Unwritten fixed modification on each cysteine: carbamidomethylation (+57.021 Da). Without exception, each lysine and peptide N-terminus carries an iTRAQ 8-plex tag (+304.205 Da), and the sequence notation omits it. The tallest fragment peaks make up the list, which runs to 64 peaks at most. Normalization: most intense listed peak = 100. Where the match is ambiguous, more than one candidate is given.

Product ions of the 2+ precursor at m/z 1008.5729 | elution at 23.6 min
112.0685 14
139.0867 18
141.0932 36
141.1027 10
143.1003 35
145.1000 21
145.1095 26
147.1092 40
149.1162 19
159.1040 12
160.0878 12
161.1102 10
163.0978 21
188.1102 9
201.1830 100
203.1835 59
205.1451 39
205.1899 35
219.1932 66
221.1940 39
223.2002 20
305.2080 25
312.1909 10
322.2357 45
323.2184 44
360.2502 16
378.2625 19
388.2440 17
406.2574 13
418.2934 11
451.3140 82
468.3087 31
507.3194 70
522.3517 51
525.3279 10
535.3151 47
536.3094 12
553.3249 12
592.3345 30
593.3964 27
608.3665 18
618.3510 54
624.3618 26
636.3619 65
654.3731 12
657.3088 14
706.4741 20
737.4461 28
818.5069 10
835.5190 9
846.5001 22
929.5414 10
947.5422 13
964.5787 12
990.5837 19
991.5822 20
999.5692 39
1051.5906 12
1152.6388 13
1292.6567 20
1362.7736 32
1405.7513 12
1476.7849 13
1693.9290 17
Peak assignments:
y1: 451.31
y2: 522.35
y3: 593.40
y4: 706.47
y5: 835.52
y6: 964.58
y7: 1051.59
y8: 1152.64
y10: 1362.77
b1: 406.26
b2: 553.32
b3: 654.37
y5-NH3: 818.51
y9-H2O++: 624.36
b2-H2O: 535.32
b3-H2O: 636.36
b5-H2O: 846.50
b6-H2O: 947.54
b9-H2O: 1292.66
b10-H2O: 1405.75
b11-H2O: 1476.78
a1: 378.26
a2: 525.33
precursor-H2O++: 999.57
int TPL: 312.19
int PLTSEE: 657.31
Suggested sequence: TFTPLTSEELAAK (very strong, 99%)
Modified residues: only the fixed ones; Mass error: -4.4 ppm; Share of listed intensity explained: 36%; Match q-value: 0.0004

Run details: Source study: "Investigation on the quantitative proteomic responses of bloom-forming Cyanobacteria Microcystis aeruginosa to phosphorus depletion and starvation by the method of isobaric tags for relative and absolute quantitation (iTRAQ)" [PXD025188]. Taxonomy: Microcystis aeruginosa. The study asks how phosphorus limitation changes the proteome of the bloom-forming cyanobacterium Microcystis aeruginosa FACHB-905 and its microcystin production. Cultures were grown for 7 days at 5.4, 0.054 or 0 mg/L phosphorus, and biological replicates were combined in one 8-plex iTRAQ experiment. The runs are the 15 SCX fractions of that single labelled mixture. Sample conditions: strain: FACHB-905; material: cells; medium: BG-11 with varied phosphorus; time: 7 days; mixed conditions: phosphorus 5.4 mg/L (2 replicates), 0.054 mg/L (3 replicates), 0 mg/L (3 replicates); fraction: SCX fraction 5. The peptides come from proteins digested with trypsin. Measured on Q Exactive HF (HCD).